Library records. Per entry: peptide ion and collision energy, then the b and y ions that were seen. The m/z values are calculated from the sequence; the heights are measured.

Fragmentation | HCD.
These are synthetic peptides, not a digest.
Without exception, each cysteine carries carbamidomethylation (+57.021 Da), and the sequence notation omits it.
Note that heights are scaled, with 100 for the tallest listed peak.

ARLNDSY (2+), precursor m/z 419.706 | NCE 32
182.081 46 y1
228.146 10 b2
269.113 5 y2
285.653 3 b5++
341.230 3 b3
455.272 18 b4
570.299 100 b5
657.331 26 b6

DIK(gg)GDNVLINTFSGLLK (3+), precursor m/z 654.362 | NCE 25
147.113 12 y1
229.118 12 b2
260.197 8 y2
428.712 13 b7++
430.302 8 y4
471.256 23 b3
485.254 29 b8++
496.792 12 y9++
517.334 13 y5
541.796 11 b9++
598.817 5 b10++
649.341 12 b11++
664.403 33 y6
757.348 12 b6
765.451 31 y7
856.416 68 b7
866.983 15 y15++
879.493 100 y8
969.500 71 b8
992.578 68 y9
1082.584 16 b9
1105.662 13 y10

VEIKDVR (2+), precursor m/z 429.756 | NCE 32
175.119 16 y1
229.118 36 b2
259.158 4 y4++
274.187 100 y2
315.700 14 y5++
380.222 4 y6++
389.214 17 y3
517.309 25 y4
585.324 8 b5
630.393 42 y5
759.436 17 y6